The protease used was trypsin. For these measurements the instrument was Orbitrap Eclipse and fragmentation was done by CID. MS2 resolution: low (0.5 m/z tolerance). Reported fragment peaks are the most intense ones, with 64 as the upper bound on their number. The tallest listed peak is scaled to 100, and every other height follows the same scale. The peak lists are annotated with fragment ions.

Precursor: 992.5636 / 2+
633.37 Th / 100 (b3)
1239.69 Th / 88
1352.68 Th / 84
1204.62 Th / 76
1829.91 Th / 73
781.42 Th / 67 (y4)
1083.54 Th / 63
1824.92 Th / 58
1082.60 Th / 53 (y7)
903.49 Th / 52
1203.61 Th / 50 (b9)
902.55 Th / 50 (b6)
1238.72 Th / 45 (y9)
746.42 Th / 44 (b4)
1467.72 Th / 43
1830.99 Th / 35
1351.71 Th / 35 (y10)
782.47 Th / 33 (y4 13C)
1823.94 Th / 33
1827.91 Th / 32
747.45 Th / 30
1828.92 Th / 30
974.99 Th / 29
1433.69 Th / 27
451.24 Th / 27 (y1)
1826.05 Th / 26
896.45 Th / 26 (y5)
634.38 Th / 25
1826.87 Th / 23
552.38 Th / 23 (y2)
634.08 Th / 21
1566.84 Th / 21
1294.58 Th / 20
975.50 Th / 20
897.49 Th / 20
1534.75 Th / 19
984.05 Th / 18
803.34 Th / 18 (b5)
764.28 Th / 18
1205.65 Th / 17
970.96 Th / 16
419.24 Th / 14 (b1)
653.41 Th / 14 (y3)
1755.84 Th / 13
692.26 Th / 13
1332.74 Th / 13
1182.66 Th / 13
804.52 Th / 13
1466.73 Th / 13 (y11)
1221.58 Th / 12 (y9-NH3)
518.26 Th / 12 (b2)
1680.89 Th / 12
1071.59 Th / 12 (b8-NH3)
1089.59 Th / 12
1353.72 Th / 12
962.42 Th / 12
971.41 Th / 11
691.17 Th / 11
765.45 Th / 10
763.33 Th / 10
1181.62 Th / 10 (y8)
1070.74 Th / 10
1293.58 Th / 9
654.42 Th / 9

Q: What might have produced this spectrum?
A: [TMTpro]-NVDIGVSVDQTTK[TMTpro], probability 0.99

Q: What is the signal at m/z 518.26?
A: Ion b2 is the peak at m/z 518.26: the first 2 residues (NV), charge 1+.